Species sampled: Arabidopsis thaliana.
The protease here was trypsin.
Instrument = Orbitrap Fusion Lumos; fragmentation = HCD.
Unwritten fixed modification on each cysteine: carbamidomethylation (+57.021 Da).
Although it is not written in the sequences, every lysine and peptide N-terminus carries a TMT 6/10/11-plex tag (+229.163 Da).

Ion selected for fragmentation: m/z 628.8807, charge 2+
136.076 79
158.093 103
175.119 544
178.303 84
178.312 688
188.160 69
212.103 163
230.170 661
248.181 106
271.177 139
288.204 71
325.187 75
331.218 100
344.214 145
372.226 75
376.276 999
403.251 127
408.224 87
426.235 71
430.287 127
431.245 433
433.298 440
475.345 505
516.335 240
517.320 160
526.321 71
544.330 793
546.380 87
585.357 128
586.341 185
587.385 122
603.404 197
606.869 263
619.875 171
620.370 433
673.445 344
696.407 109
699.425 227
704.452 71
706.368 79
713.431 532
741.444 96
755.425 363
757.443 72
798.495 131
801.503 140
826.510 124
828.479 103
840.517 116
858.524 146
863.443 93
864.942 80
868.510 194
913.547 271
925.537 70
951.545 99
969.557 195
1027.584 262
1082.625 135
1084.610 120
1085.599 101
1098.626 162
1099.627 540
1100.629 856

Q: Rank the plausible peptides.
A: NSIPNLTLR - secure, 99%

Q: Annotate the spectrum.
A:
y1 +R 175.119
y2 +L 288.204
y6 713.431
y7 +I 826.510
y8 +S 913.547
b1 +N 344.214
b2 +S 431.245
b3 +I 544.330
b5 +PN 755.425
b6 +L 868.510
b7 +T 969.557
y1-NH3 158.093
y2-NH3 271.177
y3-NH3 372.226
y6-NH3 696.407
b3-H2O 526.321
b7-H2O 951.545
a2 403.251
a3 516.335
a6 840.517
precursor-H2O²⁺ 619.875
precursor-NH3²⁺ 620.370
int. IPN 325.187
int. PNLT 426.235
cleaved tag 230.170